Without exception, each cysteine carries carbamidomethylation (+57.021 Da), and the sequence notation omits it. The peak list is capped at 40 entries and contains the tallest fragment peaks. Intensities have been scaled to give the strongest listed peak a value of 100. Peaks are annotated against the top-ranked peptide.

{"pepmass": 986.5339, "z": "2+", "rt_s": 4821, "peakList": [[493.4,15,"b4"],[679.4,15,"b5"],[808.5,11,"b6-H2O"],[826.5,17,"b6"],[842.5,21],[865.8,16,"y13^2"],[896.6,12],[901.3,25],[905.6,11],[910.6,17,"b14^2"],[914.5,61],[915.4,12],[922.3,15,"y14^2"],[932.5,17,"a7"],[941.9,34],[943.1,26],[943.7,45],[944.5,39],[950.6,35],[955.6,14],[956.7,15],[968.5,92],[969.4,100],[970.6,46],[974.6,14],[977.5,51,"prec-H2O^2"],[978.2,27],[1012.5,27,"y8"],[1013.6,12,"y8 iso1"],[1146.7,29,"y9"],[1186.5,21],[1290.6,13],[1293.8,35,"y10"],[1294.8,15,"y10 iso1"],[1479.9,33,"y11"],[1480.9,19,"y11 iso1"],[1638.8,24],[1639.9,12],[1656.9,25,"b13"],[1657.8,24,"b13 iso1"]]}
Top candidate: EIHLWFK[+6.0201]PEELIDYK[+6.0201] (near certain, 99%)
Modifications: a heavy SILAC label on K7 and a heavy SILAC label on K15 | Molecular formula: C83[13C]12H138N20O25 | Calculated mass: 1971.0545 Da | Mass error: -0.6 ppm | Matched intensity: 36% | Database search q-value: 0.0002 | Order not shown by the fragments: H3-L4, P8-D13

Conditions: The sample was taken from Mus musculus. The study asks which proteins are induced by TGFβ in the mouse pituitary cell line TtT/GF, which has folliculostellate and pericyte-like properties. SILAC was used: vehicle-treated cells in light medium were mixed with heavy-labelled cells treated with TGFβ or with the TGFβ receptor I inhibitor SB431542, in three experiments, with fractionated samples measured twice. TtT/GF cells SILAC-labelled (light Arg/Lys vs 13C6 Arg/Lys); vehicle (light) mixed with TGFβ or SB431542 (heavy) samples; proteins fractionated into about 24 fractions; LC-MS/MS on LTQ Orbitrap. The sample: strain: TtT/GF; material: cultured cells; silac mix: vehicle (light) and SB431542 TGFβ receptor I inhibitor (heavy); fraction: fraction 5. Peptides were generated by digestion with trypsin. Recorded on LTQ Orbitrap. Fragment masses are of low resolution, good to about 0.5 m/z.